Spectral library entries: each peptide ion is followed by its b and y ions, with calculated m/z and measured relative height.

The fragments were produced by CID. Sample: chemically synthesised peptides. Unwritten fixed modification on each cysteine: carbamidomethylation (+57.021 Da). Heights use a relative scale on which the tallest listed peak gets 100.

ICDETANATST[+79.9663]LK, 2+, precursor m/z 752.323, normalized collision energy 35
260.197	11	y2
274.122	40	b2
389.149	18	b3
441.211	16	y3
493.731	9	y9++
518.192	20	b4
528.243	23	y4
558.253	2	y10++
615.766	2	y11++
619.239	16	b5
629.291	58	y5
690.276	79	b6
695.781	52	y12++
700.328	53	y6
804.319	9	b7
814.371	84	y7
875.356	10	b8
885.408	64	y8
976.404	8	b9
986.455	55	y9
1063.436	35	b10
1115.498	13	y10
1230.525	100	y11
1244.450	3	b11
1357.534	6	b12

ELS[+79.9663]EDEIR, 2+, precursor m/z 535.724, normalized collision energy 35
175.119	49	y1
243.134	10	b2
288.203	100	y2
410.132	4	b3
414.660	20	y6++
417.246	42	y3
471.202	7	y7++
532.273	1	y4
539.175	3	b4
654.202	3	b5
661.315	14	y5
783.244	4	b6
828.313	26	y6
896.328	2	b7
941.398	1	y7

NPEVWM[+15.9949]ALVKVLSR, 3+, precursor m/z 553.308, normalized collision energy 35
212.103	13	b2
262.151	5	y2
301.703	11	y5++
341.146	18	b3
351.237	5	y6++
375.235	11	y3
407.779	11	y7++
440.214	24	b4
443.298	11	y8++
474.303	18	y4
516.815	32	y9++
602.398	8	y5
609.855	100	y10++
626.293	3	b5
642.344	3	b11++
659.389	92	y11++
698.886	5	b12++
701.467	8	y6
723.911	82	y12++
742.403	8	b13++
772.437	11	y13++
773.329	5	b6
844.366	5	b7
1056.518	3	b9

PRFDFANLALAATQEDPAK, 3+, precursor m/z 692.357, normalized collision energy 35
254.161	1	b2
315.203	27	y3
394.693	2	y7++
424.706	3	b7++
430.230	31	y4
465.730	2	y9++
481.248	7	b8++
516.767	38	b9++
522.272	9	y10++
557.791	3	y11++
559.272	28	y5
573.309	47	b10++
608.827	75	b11++
614.333	4	y12++
644.346	58	b12++
663.325	8	b5
671.354	9	y13++
706.873	1	y14++
734.362	3	b6
758.899	38	b14++
780.407	2	y15++
788.378	39	y7
823.420	100	b15++
837.920	2	y16++
848.405	5	b7
859.416	50	y8
880.934	88	b16++
929.460	5	b17++
930.453	23	y9
961.489	5	b8
964.979	39	b18++
1032.526	14	b9
1043.537	10	y10
1114.574	4	y11
1145.610	4	b10
1216.647	4	b11